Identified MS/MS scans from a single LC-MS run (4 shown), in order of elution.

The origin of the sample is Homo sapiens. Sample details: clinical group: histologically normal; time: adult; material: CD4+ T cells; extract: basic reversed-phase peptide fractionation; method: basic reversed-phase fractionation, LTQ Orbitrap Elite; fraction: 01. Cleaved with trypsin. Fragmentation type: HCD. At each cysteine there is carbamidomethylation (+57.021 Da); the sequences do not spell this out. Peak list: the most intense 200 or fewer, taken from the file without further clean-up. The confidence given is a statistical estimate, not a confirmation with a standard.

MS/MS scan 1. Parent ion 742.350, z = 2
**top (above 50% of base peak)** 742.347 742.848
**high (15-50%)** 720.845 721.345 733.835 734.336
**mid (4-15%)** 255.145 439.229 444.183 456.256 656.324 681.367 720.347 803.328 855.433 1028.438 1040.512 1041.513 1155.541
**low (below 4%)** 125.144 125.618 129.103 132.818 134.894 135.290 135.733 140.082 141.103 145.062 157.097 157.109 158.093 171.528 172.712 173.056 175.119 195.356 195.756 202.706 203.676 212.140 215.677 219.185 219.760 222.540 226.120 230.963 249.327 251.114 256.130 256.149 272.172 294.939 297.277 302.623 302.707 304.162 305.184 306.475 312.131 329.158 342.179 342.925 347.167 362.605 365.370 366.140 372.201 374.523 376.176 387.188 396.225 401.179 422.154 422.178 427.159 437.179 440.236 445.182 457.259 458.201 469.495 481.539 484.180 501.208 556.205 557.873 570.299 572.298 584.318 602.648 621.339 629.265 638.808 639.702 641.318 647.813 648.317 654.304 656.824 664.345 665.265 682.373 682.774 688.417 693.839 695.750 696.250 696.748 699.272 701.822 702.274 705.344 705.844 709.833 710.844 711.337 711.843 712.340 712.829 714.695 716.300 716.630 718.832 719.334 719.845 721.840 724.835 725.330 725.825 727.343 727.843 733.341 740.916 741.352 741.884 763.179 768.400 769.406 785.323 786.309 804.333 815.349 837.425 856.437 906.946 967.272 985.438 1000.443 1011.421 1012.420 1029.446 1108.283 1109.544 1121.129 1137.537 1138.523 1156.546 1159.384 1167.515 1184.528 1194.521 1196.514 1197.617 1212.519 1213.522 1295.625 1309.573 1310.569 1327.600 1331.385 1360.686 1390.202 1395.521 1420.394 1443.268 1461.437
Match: (+43.01)-ERDGQSSPQPSPR
Confidence: 99%
Elemental formula: C58H94N22O24 | Calculated monoisotopic mass: 1482.6811 Da | Share of listed intensity explained: 72%
Interpreted peaks: 742.347 prec^2+, 742.848 prec^2+ isotope, 733.835 prec-NH3^2+, 734.336 prec-NH3^2+ isotope, 1040.512 y10, 255.145 y2-NH3, 444.183 b3, 656.324 y12^2+, 681.367 y6, 1028.438 b9, 456.256 y4, 1041.513 y10 isotope, 855.433 y8, 439.229 y4-NH3, 1155.541 y11, 803.328 b7, 272.172 y2, 656.824 y12^2+ isotope, 733.341 prec-H2O^2+, 329.158 b2, 175.119 y1, 768.400 y7, 1212.519 b11, 1000.443 a9, 173.056 b1, 1029.446 b9 isotope, 1011.421 b9-NH3, 226.120 int. PQ, 1137.537 y11-H2O, 1156.546 y11 isotope, 647.813 y12-NH3^2+, 457.259 y4 isotope, 682.373 y6 isotope, 1184.528 a11, 427.159 b3-NH3, 629.265 b5, 856.437 y8 isotope, 1213.522 b11 isotope, 501.208 b4, 769.406 y7 isotope, 256.149 y2-NH3 isotope, 584.318 y5, 342.179 y3-NH3, 1012.420 b9-NH3 isotope, 716.300 b6, 1194.521 b11-H2O, 145.062 a1, 786.309 b7-NH3, 785.323 b7-H2O, 699.272 b6-NH3, 804.333 b7 isotope, 648.317 y12-NH3^2+ isotope, 158.093 y1-NH3, 157.109 y1-H2O, 664.345 y6-NH3, 837.425 y8-H2O, 484.180 b4-NH3, 1138.523 y11-NH3, 312.131 b2-NH3, 1309.573 b12, 440.236 y4-NH3 isotope, 445.182 b3 isotope

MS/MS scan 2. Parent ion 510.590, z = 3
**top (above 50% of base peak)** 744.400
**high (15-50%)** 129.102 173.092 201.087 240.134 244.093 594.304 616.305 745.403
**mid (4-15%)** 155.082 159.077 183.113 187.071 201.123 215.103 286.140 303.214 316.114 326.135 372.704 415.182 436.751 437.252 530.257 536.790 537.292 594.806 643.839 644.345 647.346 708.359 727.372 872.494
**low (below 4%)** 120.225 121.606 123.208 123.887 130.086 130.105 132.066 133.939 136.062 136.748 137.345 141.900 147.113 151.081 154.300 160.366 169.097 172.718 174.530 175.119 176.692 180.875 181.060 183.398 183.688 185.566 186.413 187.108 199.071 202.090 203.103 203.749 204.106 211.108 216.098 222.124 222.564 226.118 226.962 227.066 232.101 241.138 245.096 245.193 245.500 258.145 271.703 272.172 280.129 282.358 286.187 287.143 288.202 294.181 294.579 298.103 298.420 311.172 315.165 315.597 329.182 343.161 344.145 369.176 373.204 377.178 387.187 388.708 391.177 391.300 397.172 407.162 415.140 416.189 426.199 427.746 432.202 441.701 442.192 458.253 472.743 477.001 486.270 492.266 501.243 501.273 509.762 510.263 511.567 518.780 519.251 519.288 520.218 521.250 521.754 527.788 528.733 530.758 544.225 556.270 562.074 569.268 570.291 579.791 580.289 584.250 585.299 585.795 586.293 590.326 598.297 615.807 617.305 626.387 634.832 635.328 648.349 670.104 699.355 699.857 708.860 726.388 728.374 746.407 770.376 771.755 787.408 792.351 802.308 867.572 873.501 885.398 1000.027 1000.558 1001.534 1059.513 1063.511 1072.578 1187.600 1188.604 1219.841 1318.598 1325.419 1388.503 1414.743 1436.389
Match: (+43.01)-AEVDAEKPGATDRK
Confidence: 99%
Elemental formula: C62H104N20O25 | Calculated monoisotopic mass: 1528.7481 Da | Share of listed intensity explained: 79%
Interpreted peaks: 744.400 y7, 129.102 y1-H2O, 745.403 y7 isotope, 240.134 int. EK-H2O, 201.087 int. AE, 594.304 y11^2+, 173.092 int. AT, 244.093 b2, 436.751 y8^2+, 643.839 y12^2+, 372.704 y7^2+, 536.790 y10^2+, 594.806 y11^2+ isotope, 286.140 int. VDA, 187.071 int. DA, 303.214 y2, 647.346 y6, 215.103 int. VD, 326.135 int. EVD-H2O, 415.182 int. EVDA, 316.114 int. DAE, 872.494 y8, 644.345 y12^2+ isotope, 159.077 int. DA-CO, 727.372 y7-NH3, 437.252 y8^2+ isotope, 537.292 y10^2+ isotope, 155.082 int. PG, 708.359 y13^2+, 1001.534 y9, 726.388 y7-H2O, 258.145 int. EK, 373.204 y7^2+ isotope, 585.299 y11-H2O^2+, 598.297 int. PGATDR, 501.273 y9^2+, 585.795 y11-H2O^2+ isotope, 590.326 y5, 519.288 y4, 873.501 y8 isotope, 187.108 int. VD-CO, 130.105 y1-H2O isotope, 728.374 y7-NH3 isotope, 147.113 y1, 344.145 int. EVD, 708.860 y13^2+ isotope, 699.355 y13-H2O^2+, 648.349 y6 isotope, 586.293 y11-H2O^2+ 2nd isotope, 241.138 int. EK-H2O isotope, 329.182 int. AEK, 1072.578 y10, 315.165 a3, 699.857 y13-H2O^2+ isotope, 216.098 a2, 343.161 b3, 442.192 int. PGATD, 492.266 y9-H2O^2+, 635.328 y12-NH3^2+, 1187.600 y11, 286.187 y2-NH3, 226.118 int. PGA, 298.103 int. DAE-H2O, 746.407 y7 2nd isotope, 634.832 y12-H2O^2+, 1188.604 y11 isotope, 130.086 y1-NH3, 311.172 int. AEK-H2O, 527.788 y10-H2O^2+, 245.096 b2 isotope, 202.090 int. AE isotope, 416.189 int. EVDA isotope, 287.143 int. VDA isotope, 427.746 y8-H2O^2+

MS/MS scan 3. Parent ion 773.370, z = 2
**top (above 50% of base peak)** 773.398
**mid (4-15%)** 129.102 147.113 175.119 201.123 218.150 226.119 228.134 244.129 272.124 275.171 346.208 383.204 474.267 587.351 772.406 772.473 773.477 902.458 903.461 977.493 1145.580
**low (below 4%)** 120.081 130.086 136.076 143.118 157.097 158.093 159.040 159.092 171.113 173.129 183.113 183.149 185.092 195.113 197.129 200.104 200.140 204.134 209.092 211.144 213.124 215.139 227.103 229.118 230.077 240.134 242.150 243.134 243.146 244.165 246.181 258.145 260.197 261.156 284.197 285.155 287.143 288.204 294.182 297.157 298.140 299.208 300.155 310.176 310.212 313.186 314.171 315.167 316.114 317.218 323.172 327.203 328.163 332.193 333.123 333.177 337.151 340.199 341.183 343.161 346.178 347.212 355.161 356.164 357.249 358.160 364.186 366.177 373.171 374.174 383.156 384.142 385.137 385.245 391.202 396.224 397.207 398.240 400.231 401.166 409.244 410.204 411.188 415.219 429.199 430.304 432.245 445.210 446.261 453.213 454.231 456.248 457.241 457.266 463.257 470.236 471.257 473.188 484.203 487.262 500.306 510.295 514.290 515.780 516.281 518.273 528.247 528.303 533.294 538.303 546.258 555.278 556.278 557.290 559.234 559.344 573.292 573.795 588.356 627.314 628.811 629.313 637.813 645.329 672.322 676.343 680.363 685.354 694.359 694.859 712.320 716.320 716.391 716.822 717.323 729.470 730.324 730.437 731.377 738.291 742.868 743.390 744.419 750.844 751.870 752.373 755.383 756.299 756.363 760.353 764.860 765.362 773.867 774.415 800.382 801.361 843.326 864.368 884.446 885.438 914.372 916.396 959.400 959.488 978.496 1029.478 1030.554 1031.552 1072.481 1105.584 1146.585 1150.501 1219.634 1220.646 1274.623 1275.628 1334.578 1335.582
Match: (+43.01)-DLEDKEGEIQAGAK
Confidence: 99%
Elemental formula: C63H104N18O27 | Calculated monoisotopic mass: 1544.7318 Da | Share of listed intensity explained: 33%
Interpreted peaks: 129.102 y1-H2O, 902.458 y9, 346.208 y4, 147.113 y1, 275.171 y3, 201.123 y2-NH3, 272.124 b2, 218.150 y2, 1145.580 y11, 244.129 a2, 903.461 y9 isotope, 587.351 y6, 474.267 y5, 130.086 y1-NH3, 1030.554 y10, 457.241 y5-NH3, 515.780 y10^2+, 358.160 int. LED, 243.134 int. LE, 573.292 y11^2+, 764.860 prec-NH3^2+, 215.139 int. LE-CO, 694.359 y13^2+, 1274.623 y12, 1146.585 y11 isotope, 884.446 y9-H2O, 242.150 int. IQ, 516.281 y10^2+ isotope, 959.400 b8, 1031.552 y10 isotope, 373.171 a3, 716.391 y7, 313.186 int. IQA, 628.811 y12-H2O^2+, 401.166 b3, 694.859 y13^2+ isotope, 765.362 prec-NH3^2+ isotope, 573.795 y11^2+ isotope, 637.813 y12^2+, 258.145 y3-NH3, 200.140 y2-H2O, 1275.628 y12 isotope, 316.114 int. EGE, 756.299 b6-NH3, 300.155 int. GEI, 315.167 int. KEG, 885.438 y9-NH3, 347.212 y4 isotope, 383.156 b3-H2O, 200.104 int. QA, 629.313 y12-H2O^2+ isotope, 1072.481 b9, 159.040 b1, 685.354 y13-H2O^2+, 297.157 int. KEG-H2O, 328.163 int. QAGA, 588.356 y6 isotope, 429.199 int. EGEI

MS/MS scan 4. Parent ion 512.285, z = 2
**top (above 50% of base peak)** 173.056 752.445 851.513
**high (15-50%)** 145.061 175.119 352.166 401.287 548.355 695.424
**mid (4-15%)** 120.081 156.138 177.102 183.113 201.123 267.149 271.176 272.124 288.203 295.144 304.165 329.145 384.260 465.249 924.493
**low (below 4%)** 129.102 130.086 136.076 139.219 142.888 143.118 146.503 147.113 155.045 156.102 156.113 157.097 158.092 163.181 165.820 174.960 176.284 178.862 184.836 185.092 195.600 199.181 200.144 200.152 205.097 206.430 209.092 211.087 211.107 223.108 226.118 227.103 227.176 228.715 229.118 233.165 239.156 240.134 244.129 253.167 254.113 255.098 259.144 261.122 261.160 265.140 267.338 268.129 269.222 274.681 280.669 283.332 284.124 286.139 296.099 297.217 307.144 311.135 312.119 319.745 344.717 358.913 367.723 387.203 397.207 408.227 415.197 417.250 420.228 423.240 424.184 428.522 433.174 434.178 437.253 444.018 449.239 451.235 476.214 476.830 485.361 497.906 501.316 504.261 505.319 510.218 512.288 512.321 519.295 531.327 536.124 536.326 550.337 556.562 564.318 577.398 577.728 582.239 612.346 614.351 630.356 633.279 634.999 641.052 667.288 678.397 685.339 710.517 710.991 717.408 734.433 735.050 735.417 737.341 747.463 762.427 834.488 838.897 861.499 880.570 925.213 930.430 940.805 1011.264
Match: (+43.01)-EVGFFIIR
Confidence: 99%
Elemental formula: C49H74N12O12 | Calculated monoisotopic mass: 1022.5549 Da | Share of listed intensity explained: 82%
Interpreted peaks: 752.445 y6, 173.056 b1, 851.513 y7, 548.355 y4, 145.061 a1, 175.119 y1, 695.424 y5, 352.166 int. GFF, 401.287 y3, 329.145 b3, 272.124 b2, 120.081 Imm-F, 288.203 y2, 271.176 y2-NH3, 465.249 int. GFFI, 177.102 int. GF-CO, 295.144 int. FF, 267.149 int. FF-CO, 384.260 y3-NH3, 304.165 int. VGF, 233.165 int. FI-CO, 261.160 int. FI, 451.235 int. VGFF, 227.176 int. II, 531.327 y4-NH3, 205.097 int. GF, 158.092 y1-NH3, 735.417 y6-NH3, 476.214 b4, 408.227 int. FFI, 199.181 int. II-CO, 244.129 a2, 129.102 int. VG-CO, 834.488 y7-NH3, 274.681 y4^2+, 254.113 b2-H2O, 157.097 int. VG, 311.135 b3-H2O, 678.397 y5-NH3, 512.288 prec^2+